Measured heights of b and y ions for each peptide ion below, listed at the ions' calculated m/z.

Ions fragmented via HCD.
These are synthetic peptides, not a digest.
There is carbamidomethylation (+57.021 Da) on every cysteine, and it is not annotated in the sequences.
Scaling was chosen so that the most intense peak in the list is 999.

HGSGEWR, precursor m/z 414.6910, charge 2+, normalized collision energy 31
- 175.119: 560 [y1]
- 195.088: 493 [b2]
- 282.120: 82 [b3]
- 339.141: 72 [b4]
- 361.198: 482 [y2]
- 468.184: 170 [b5]
- 490.241: 47 [y3]
- 547.262: 117 [y4]
- 634.294: 237 [y5]
- 654.263: 36 [b6]
- 691.316: 999 [y6]

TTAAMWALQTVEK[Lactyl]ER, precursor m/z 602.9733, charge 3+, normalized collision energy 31
- 203.103: 371 [b2]
- 252.642: 11 [y3 2+]
- 274.140: 296 [b3]
- 304.162: 143 [y2]
- 317.164: 43 [y4 2+]
- 345.177: 139 [b4]
- 366.698: 27 [y5 2+]
- 417.222: 5 [y6 2+]
- 476.217: 112 [b5]
- 481.251: 24 [y7 2+]
- 504.278: 410 [y3]
- 537.793: 29 [y8 2+]
- 633.320: 999 [y4]
- 662.297: 68 [b6]
- 732.389: 563 [y5]
- 733.334: 584 [b7]
- 752.379: 136 [b13 2+]
- 833.436: 954 [y6]
- 846.418: 47 [b8]
- 961.495: 427 [y7]
- 974.476: 34 [b9]
- 1074.579: 157 [y8]
- 1075.524: 14 [b10]
- 1145.616: 95 [y9]
- 1331.695: 20 [y10]

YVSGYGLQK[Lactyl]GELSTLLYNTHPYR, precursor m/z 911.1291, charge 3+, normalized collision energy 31
- 263.139: 642 [b2]
- 286.651: 29 [y4 2+]
- 338.182: 151 [y2]
- 350.171: 102 [b3]
- 407.193: 134 [b4]
- 435.235: 999 [y3]
- 475.728: 256 [y7 2+]
- 532.270: 34 [y8 2+]
- 570.256: 117 [b5]
- 572.294: 242 [y4]
- 627.277: 68 [b6]
- 627.804: 23 [b11 2+]
- 673.342: 330 [y5]
- 684.346: 5 [b12 2+]
- 740.361: 115 [b7]
- 787.385: 338 [y6]
- 803.915: 48 [y13 2+]
- 832.426: 316 [y14 2+]
- 868.420: 44 [b8]
- 932.484: 199 [y15 2+]
- 950.448: 617 [y7]
- 996.513: 25 [y16 2+]
- 1053.055: 18 [y17 2+]
- 1063.532: 438 [y8]
- 1068.536: 66 [b9]
- 1081.566: 231 [y18 2+]
- 1125.557: 70 [b10]
- 1163.097: 47 [y19 2+]
- 1176.616: 155 [y9]
- 1191.608: 70 [y20 2+]
- 1235.124: 114 [y21 2+]
- 1254.600: 70 [b11]
- 1277.664: 241 [y10]
- 1364.696: 345 [y11]
- 1367.684: 60 [b12]
- 1477.780: 89 [y12]
- 1606.822: 41 [y13]
- 1663.844: 315 [y14]
- 1863.960: 42 [y15]

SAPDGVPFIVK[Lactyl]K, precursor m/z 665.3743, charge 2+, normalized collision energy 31
- 147.113: 188 [y1]
- 159.076: 323 [b2]
- 256.129: 4 [b3]
- 347.229: 419 [y2]
- 371.156: 10 [b4]
- 402.255: 86 [y6 2+]
- 428.178: 37 [b5]
- 446.297: 114 [y3]
- 527.246: 44 [b6]
- 559.381: 74 [y4]
- 586.340: 249 [y10 2+]
- 621.858: 21 [y11 2+]
- 706.450: 32 [y5]
- 803.503: 999 [y6]
- 902.571: 20 [y7]
- 959.592: 110 [y8]
- 1074.619: 155 [y9]
- 1171.672: 96 [y10]
- 1183.636: 6 [b11]

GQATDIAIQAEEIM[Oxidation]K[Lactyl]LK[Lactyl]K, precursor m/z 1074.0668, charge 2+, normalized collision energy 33
- 147.113: 345 [y1]
- 186.087: 925 [b2]
- 257.124: 628 [b3]
- 347.229: 589 [y2]
- 358.172: 176 [b4]
- 460.313: 304 [y3]
- 473.199: 268 [b5]
- 586.283: 202 [b6]
- 657.320: 444 [b7]
- 660.429: 761 [y4]
- 770.404: 178 [b8]
- 807.464: 659 [y5]
- 920.549: 292 [y6]
- 1049.591: 303 [y7]
- 1178.634: 274 [y8]
- 1249.671: 999 [y9]
- 1377.729: 676 [y10]
- 1490.813: 739 [y11]
- 1561.851: 626 [y12]

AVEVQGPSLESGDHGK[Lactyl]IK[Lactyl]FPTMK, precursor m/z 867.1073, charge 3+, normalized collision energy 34
- 147.113: 151 [y1]
- 171.113: 999 [b2]
- 278.153: 196 [y2]
- 300.155: 992 [b3]
- 379.201: 90 [y3]
- 399.224: 145 [b4]
- 476.254: 969 [y4]
- 623.322: 280 [y5]
- 665.863: 57 [y10 2+]
- 795.403: 173 [y13 2+]
- 823.438: 263 [y6]
- 859.925: 90 [y14 2+]
- 916.467: 99 [y15 2+]
- 936.522: 113 [y7]
- 959.983: 46 [y16 2+]
- 1008.509: 230 [y17 2+]
- 1037.020: 410 [y18 2+]
- 1136.638: 35 [y8]
- 1150.583: 54 [y20 2+]
- 1193.660: 141 [y9]
- 1330.719: 117 [y10]
- 1445.746: 41 [y11]
- 1502.767: 81 [y12]
- 1589.799: 117 [y13]
- 1718.842: 53 [y14]

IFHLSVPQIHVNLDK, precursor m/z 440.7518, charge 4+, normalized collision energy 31
- 147.113: 296 [y1]
- 199.613: 14 [b3 2+]
- 262.140: 100 [y2]
- 280.164: 8 [y7 3+]
- 299.671: 25 [b5 2+]
- 355.201: 459 [y9 3+]
- 363.201: 37 [y6 2+]
- 398.219: 566 [b3]
- 483.772: 41 [y8 2+]
- 489.267: 173 [y4]
- 500.616: 339 [y13 3+]
- 511.303: 74 [b4]
- 518.303: 11 [b9 2+]
- 532.298: 999 [y9 2+]
- 549.639: 74 [y14 3+]
- 581.833: 17 [y10 2+]
- 588.335: 141 [y5]
- 598.335: 352 [b5]
- 625.349: 117 [y11 2+]
- 636.367: 33 [b11 2+]
- 681.891: 26 [y12 2+]
- 697.403: 38 [b6]
- 725.394: 121 [y6]
- 750.420: 8 [y13 2+]
- 838.478: 130 [y7]
- 922.515: 10 [b8]
- 966.537: 57 [y8]
- 1063.589: 79 [y9]

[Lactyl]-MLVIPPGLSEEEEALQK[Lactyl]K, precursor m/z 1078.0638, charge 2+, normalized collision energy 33
- 147.113: 36 [y1]
- 204.069: 78 [b1]
- 317.153: 999 [b2]
- 347.229: 81 [y2]
- 416.221: 460 [b3]
- 475.287: 36 [y3]
- 529.305: 31 [b4]
- 588.372: 21 [y4]
- 659.409: 36 [y5]
- 765.388: 46 [y13 2+]
- 788.451: 23 [y6]
- 813.915: 386 [y14 2+]
- 917.494: 20 [y7]
- 1046.536: 35 [y8]
- 1262.611: 52 [y10]
- 1432.717: 69 [y12]
- 1529.769: 59 [y13]
- 1626.822: 449 [y14]

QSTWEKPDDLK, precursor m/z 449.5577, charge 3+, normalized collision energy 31
- 147.113: 594 [y1]
- 216.098: 161 [b2]
- 260.197: 999 [y2]
- 294.155: 196 [y5 2+]
- 358.203: 105 [y6 2+]
- 375.224: 147 [y3]
- 380.685: 1 [b6 2+]
- 422.724: 118 [y7 2+]
- 429.211: 6 [b7 2+]
- 490.251: 108 [y4]
- 515.764: 197 [y8 2+]
- 544.238: 20 [b9 2+]
- 566.288: 118 [y9 2+]
- 587.304: 684 [y5]
- 609.804: 80 [y10 2+]
- 632.267: 20 [b5]
- 715.398: 113 [y6]
- 844.441: 45 [y7]
- 1030.520: 18 [y8]

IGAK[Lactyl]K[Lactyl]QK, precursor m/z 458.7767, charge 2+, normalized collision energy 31
- 147.113: 999 [y1]
- 171.113: 175 [b2]
- 242.150: 201 [b3]
- 275.171: 606 [y2]
- 321.695: 84 [b5 2+]
- 338.205: 83 [y4 2+]
- 373.724: 46 [y5 2+]
- 385.724: 24 [b6 2+]
- 442.266: 197 [b4]
- 475.287: 65 [y3]
- 642.382: 399 [b5]
- 675.404: 91 [y4]
- 746.441: 123 [y5]
- 770.441: 103 [b6]
- 803.462: 485 [y6]

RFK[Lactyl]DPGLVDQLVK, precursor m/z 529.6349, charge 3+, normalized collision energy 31
- 147.113: 569 [y1]
- 244.166: 159 [y4 2+]
- 246.181: 157 [y2]
- 252.650: 131 [b3 2+]
- 301.679: 36 [y5 2+]
- 310.164: 187 [b4 2+]
- 358.690: 133 [b5 2+]
- 359.265: 73 [y3]
- 387.201: 285 [b6 2+]
- 407.755: 11 [y7 2+]
- 436.266: 676 [y8 2+]
- 484.792: 115 [y9 2+]
- 487.324: 278 [y4]
- 493.277: 65 [b8 2+]
- 602.351: 566 [y5]
- 614.820: 57 [b10 2+]
- 619.320: 999 [b4]
- 671.362: 97 [b11 2+]
- 701.419: 784 [y6]
- 720.896: 29 [b12 2+]
- 773.394: 779 [b6]
- 814.503: 145 [y7]
- 871.525: 419 [y8]
- 886.478: 259 [b7]
- 968.578: 20 [y9]
- 985.547: 50 [b8]
- 1083.604: 11 [y10]
- 1228.632: 39 [b10]